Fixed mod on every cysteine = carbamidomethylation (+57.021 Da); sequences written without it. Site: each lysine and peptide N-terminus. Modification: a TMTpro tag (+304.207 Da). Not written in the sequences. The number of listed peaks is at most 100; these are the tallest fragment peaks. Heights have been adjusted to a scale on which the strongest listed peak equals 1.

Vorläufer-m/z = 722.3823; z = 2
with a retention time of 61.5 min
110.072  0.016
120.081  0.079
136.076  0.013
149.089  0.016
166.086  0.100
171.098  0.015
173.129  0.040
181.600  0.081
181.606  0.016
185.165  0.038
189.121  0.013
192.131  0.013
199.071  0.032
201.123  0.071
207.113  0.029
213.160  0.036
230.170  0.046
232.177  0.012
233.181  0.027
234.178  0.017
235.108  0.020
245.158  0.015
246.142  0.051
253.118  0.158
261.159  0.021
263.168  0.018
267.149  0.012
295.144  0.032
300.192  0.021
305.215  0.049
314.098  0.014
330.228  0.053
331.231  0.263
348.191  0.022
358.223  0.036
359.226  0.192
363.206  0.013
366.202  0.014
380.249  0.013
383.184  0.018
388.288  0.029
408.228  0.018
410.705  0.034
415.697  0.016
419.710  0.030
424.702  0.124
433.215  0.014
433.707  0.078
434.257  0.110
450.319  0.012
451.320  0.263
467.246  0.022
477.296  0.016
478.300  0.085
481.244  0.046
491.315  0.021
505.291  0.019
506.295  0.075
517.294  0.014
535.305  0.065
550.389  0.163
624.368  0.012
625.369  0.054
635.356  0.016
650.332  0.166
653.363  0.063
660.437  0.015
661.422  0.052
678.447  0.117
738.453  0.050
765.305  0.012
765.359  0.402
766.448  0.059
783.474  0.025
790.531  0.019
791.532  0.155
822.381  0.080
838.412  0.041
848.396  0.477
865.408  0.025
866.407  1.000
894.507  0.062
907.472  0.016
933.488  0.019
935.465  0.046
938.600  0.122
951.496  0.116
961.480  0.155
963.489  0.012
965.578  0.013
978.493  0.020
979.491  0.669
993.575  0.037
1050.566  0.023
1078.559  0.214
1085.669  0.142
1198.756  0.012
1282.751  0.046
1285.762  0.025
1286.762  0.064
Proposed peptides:
- ETDDTLVLSF (very high, 99%)
Modifications: only the fixed ones
Elemental formula: C58[13C]7H103N11[15N]2O23
Monoisotopic mass: 1442.7465 Da
Mass error: +2.4 ppm
Explained intensity: 54%
Bond coverage: 9 of 9
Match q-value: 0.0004
Organism: Mus musculus
Neutral mass: 1442.750 Da
Cleavage: one end was not made by the enzyme
Assignments: 120.081 [imm. F], 166.086 [y1], 173.129 [int. LS-CO], 185.165 [int. LV-CO], 201.123 [int. LS], 213.160 [int. LV], 235.108 [y2-H2O], 253.118 [y2], 300.192 [int. VLS], 305.215 [tag ion], 348.191 [y3-H2O], 366.202 [y3], 434.257 [b1], 517.294 [b2-H2O], 535.305 [b2], 650.332 [b3], 765.359 [b4], 838.412 [a5], 848.396 [b5-H2O], 866.407 [b5], 951.496 [a6], 961.480 [b6-H2O], 979.491 [b6], 1050.566 [a7], 1078.559 [b7]

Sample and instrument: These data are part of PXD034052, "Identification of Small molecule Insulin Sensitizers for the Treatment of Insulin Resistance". The sample was prepared from Mus musculus. Peptides were generated by digestion with trypsin. Acquired on Orbitrap Eclipse with HCD.